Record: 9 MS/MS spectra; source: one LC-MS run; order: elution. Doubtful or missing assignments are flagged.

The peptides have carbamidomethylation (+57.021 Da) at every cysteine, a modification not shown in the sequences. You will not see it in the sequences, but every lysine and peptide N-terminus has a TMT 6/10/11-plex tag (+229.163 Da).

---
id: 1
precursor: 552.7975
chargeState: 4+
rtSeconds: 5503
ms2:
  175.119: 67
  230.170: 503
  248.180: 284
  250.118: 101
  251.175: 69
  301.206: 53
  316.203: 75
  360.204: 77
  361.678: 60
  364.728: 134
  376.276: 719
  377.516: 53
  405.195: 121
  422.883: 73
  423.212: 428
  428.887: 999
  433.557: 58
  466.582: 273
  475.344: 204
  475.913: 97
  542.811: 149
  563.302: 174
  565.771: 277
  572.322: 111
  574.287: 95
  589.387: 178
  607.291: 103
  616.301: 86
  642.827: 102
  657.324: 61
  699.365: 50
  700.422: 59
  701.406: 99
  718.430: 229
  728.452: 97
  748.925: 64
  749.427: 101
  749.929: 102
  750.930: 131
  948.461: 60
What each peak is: [(376.276, "y1 +K"), (475.344, "y2 +V"), (589.387, "y3 +N"), (718.430, "y4 +E"), (301.206, "b1 +A"), (563.302, "b3 +FD"), (360.204, "b4^2 +R"), (565.771, "b7^2 +HCN"), (377.516, "b7^3"), (700.422, "y4-H2O"), (230.170, "intact tag")]
Rank 1: AFDRHCNM(+15.99)VLENVK isolated at M+1 (confidence 90%)
Modified residues: oxidation on M8 | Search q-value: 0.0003 | From protein: Small nuclear ribonucleoprotein Sm D2 (SNRPD2, P62316) | Observed mass: 2207.161 Da (M+1 peak)

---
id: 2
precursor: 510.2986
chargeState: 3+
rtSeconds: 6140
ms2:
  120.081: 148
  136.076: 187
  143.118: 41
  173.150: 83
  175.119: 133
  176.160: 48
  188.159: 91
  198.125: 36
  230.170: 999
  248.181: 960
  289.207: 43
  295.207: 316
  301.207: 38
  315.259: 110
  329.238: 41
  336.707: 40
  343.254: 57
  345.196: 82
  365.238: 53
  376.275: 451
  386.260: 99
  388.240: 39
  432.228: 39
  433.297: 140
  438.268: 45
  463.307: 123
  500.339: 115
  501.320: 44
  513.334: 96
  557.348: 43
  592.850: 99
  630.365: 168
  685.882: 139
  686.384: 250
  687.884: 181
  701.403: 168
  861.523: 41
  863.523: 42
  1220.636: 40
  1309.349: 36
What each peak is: [(376.275, "y1 +K"), (513.334, "y2 +H"), (388.240, "b2 +TG"), (501.320, "b3 +L"), (630.365, "b4 +E"), (701.403, "b5 +A"), (230.170, "intact tag")]
Rank 1: TGLEAISNHK isolated at M+1 (confidence 70%); TGLEAISN(+0.98)HK (confidence 20%)
Deamidation and a 13C precursor both add about 1 Da.
From protein: SPARC-like protein 1 (SPARCL1, Q14515) | Observed mass: 1527.874 Da (M+1 peak)

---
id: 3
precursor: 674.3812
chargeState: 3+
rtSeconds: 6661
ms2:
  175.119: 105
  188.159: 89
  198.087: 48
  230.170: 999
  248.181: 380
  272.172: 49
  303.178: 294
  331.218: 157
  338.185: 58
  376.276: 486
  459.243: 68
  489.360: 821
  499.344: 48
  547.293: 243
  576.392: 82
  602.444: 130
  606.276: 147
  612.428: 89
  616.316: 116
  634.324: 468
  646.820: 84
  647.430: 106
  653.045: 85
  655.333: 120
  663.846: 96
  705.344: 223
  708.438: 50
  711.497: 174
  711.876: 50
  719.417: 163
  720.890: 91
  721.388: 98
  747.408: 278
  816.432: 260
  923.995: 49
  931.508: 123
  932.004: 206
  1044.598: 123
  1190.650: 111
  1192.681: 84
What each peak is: [(376.276, "y1 +K"), (489.360, "y2 +L"), (576.392, "y3 +S"), (647.430, "y4 +A"), (606.276, "b3 +SCE"), (705.344, "b4 +V"), (230.170, "intact tag")]
Rank 1: SCEVPTRLNSASLK isolated at M+1 (confidence 90%)
Modified residues: only the fixed ones | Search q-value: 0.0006 | From protein: Complement decay-accelerating factor (CD55, P08174) | Observed mass: 2020.122 Da (M+1 peak)

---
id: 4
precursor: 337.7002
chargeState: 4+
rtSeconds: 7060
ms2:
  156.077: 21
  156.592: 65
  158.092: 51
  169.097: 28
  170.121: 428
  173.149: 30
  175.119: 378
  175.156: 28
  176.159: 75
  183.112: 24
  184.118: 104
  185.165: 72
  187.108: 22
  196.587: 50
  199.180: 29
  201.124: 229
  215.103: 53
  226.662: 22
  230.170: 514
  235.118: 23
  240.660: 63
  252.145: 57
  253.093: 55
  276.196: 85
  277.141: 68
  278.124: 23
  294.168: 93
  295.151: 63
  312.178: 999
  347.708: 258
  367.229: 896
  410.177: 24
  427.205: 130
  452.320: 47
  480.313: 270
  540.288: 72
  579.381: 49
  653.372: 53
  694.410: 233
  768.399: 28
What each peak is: [(175.119, "y1 +R"), (312.178, "y2 +H"), (156.592, "y2^2"), (427.205, "y3 +D"), (540.288, "y4 +L"), (653.372, "y5 +L"), (768.399, "y6 +D"), (367.229, "b1 +H"), (184.118, "b1^2"), (480.313, "b2 +L"), (240.660, "b2^2"), (579.381, "b3 +V"), (694.410, "b4 +D"), (347.708, "b4^2"), (158.092, "y1-NH3"), (294.168, "y2-H2O"), (295.151, "y2-NH3"), (410.177, "y3-NH3"), (452.320, "a2"), (187.108, "int VD-CO"), (215.103, "int VD"), (253.093, "int DH"), (230.170, "intact tag")]
Rank 1: HLVDLLDHR isolated at M+1 (confidence 99%)
Modified residues: only the fixed ones | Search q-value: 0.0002 | From protein: Plakophilin-4 (PKP4, Q99569) | Observed mass: 1346.772 Da (M+1 peak)

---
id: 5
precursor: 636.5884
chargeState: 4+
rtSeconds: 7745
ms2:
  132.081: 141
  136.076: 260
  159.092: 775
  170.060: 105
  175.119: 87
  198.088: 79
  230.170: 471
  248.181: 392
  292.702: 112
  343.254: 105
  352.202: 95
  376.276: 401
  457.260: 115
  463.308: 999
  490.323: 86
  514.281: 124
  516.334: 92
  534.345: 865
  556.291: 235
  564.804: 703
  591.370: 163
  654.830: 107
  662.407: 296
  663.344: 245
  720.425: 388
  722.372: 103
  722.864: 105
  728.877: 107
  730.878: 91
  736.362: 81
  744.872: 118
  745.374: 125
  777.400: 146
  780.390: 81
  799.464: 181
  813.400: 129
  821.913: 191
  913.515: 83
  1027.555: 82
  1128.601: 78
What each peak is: [(376.276, "y1 +K"), (463.308, "y2 +S"), (534.345, "y3 +A"), (720.425, "y4 +W"), (343.254, "b1 +L"), (490.323, "b2 +F"), (591.370, "b3 +T"), (662.407, "b4 +A"), (799.464, "b5 +H"), (913.515, "b6 +N"), (457.260, "b6^2"), (1027.555, "b7 +N"), (514.281, "b7^2"), (516.334, "y3-H2O"), (352.202, "y4-NH3^2"), (136.076, "imm Y"), (159.092, "imm W"), (230.170, "intact tag")]
Rank 1: LFTAHNNM(+15.99)TNYATVWASK (confidence 90%)
Modified residues: oxidation on M8 | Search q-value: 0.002 | From protein: ATP-dependent RNA helicase A (DHX9, Q08211) | Observed mass: 2542.324 Da

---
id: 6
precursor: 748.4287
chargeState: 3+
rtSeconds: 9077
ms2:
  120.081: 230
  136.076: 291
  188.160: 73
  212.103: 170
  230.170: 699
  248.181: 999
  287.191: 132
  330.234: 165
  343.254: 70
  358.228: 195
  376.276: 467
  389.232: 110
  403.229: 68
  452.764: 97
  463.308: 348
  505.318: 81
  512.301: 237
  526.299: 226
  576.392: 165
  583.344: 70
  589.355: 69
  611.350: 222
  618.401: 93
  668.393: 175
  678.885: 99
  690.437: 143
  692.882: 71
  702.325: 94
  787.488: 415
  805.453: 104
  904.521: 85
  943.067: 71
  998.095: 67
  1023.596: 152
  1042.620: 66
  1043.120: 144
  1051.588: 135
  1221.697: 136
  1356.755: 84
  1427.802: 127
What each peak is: [(376.276, "y1 +K"), (463.308, "y2 +S"), (576.392, "y3 +L"), (690.437, "y4 +N"), (787.488, "y5 +P"), (904.521, "b7"), (452.764, "b7^2"), (1051.588, "b8 +F"), (526.299, "b8^2"), (1221.697, "b10 +IG"), (611.350, "b10^2"), (692.882, "b11^2 +Y"), (1023.596, "a8"), (212.103, "int PN"), (120.081, "imm F"), (136.076, "imm Y"), (230.170, "intact tag")]
Rank 1: RFLGSGGFIGYAPNLSK isolated at M+1 (confidence 99%)
Modified residues: only the fixed ones | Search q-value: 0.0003 | From protein: Procollagen-lysine,2-oxoglutarate 5-dioxygenase 1 (PLOD1, Q02809) | Observed mass: 2242.264 Da (M+1 peak)

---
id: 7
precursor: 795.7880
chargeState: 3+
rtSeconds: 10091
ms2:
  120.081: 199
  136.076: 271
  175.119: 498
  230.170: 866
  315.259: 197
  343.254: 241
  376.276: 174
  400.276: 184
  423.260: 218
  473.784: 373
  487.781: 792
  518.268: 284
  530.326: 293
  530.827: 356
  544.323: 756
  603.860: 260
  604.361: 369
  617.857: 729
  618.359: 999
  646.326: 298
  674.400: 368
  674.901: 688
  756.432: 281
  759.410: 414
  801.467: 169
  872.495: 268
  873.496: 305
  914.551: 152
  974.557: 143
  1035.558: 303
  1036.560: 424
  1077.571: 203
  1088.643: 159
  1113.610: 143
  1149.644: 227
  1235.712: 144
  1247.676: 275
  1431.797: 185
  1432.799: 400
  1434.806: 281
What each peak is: [(175.119, "y1 +R"), (518.268, "y5"), (646.326, "y6 +Q"), (759.410, "y7 +L"), (872.495, "y8 +L"), (1035.558, "y9 +Y"), (423.260, "b3^2 +KEE"), (974.557, "b4 +E"), (487.781, "b4^2"), (544.323, "b5^2 +L"), (617.857, "b6^2 +F"), (674.400, "b7^2 +L"), (120.081, "imm F"), (136.076, "imm Y"), (230.170, "intact tag"), (618.359, "b6^2+i"), (674.901, "b7^2+i"), (873.496, "y8+i"), (1036.560, "y9+i")]
Rank 1: KEEELFLYLLQSGQAR isolated at M+3 (confidence 99%)
Modified residues: only the fixed ones | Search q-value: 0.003 | From protein: Peroxisomal bifunctional enzyme (EHHADH, Q08426) | Observed mass: 2384.342 Da (M+3 peak)

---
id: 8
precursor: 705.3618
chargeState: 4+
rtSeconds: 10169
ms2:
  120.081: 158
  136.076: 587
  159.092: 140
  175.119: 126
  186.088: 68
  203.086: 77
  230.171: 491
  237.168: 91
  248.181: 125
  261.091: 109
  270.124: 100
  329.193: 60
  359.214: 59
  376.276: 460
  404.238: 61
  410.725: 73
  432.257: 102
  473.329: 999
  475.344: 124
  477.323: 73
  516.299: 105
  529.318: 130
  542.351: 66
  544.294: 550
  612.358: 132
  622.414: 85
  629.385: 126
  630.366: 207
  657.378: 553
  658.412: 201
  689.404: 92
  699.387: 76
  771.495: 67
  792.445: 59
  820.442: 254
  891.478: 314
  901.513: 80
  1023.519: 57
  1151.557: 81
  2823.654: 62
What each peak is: [(376.276, "y1 +K"), (473.329, "y2 +P"), (237.168, "y2^2"), (658.412, "y4 +GQ"), (771.495, "y5 +I"), (359.214, "b1 +E"), (544.294, "b3 +GQ"), (657.378, "b4 +L"), (820.442, "b5 +Y"), (891.478, "b6 +A"), (1151.557, "b8 +ME"), (516.299, "a3"), (629.385, "a4"), (792.445, "a5"), (186.088, "int GQ"), (203.086, "int AM"), (261.091, "int ME"), (120.081, "imm F"), (136.076, "imm Y"), (159.092, "imm W"), (230.171, "intact tag")]
Rank 1: EGQLYAMELQGFWM(+15.99)DIGQPK isolated at M+3 (confidence 80%); EGQLYAM(+15.99)ELQGFWMDIGQPK isolated at M+3 (confidence 10%); EGQLYAMELQGFW(+15.99)MDIGQPK isolated at M+3 (confidence 5%)
Same sequence; the site is what is uncertain.
From protein: Mannose-1-phosphate guanylyltransferase catalytic subunit beta (GMPPB, Q9Y5P6) | Observed mass: 2817.418 Da (M+3 peak)

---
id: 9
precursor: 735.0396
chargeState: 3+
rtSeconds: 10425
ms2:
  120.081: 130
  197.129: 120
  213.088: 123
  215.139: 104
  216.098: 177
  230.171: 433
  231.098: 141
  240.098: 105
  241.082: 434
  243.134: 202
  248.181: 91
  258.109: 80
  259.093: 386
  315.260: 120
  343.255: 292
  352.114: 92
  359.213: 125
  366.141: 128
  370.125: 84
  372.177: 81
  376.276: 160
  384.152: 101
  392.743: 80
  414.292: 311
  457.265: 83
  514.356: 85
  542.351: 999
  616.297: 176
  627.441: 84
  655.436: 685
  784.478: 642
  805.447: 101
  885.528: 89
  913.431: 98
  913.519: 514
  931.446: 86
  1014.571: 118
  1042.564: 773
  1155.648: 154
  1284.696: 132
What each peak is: [(343.255, "b1 +I"), (414.292, "b2 +A"), (542.351, "b3 +Q"), (655.436, "b4 +L"), (784.478, "b5 +E"), (913.519, "b6 +E"), (1042.564, "b7 +E"), (1155.648, "b8 +L"), (1284.696, "b9 +E"), (243.134, "y2-H2O"), (315.260, "a1"), (514.356, "a3"), (627.441, "a4"), (885.528, "a6"), (1014.571, "a7"), (213.088, "int TE-H2O"), (216.098, "int NT"), (231.098, "int TE"), (240.098, "int EQ-H2O"), (241.082, "int EE-H2O"), (258.109, "int EQ"), (259.093, "int EE"), (372.177, "int LEE"), (230.171, "intact tag")]
Rank 1: IAQLEEELEEEQGNTEL (confidence 90%)
Modified residues: only the fixed ones | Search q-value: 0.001 | From protein: Myosin-9 (MYH9, P35579) | Observed mass: 2202.097 Da

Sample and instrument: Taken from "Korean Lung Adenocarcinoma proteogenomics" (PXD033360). Taxonomy: Homo sapiens. Experimental condition: material: lung tissue; clinical group: never-smoker lung adenocarcinoma without EGFR or ALK alteration; extract: tryptic peptides, high-pH reversed-phase fraction, global proteome; fraction: 4. enzyme=trypsin. Instrument: Q Exactive, HCD.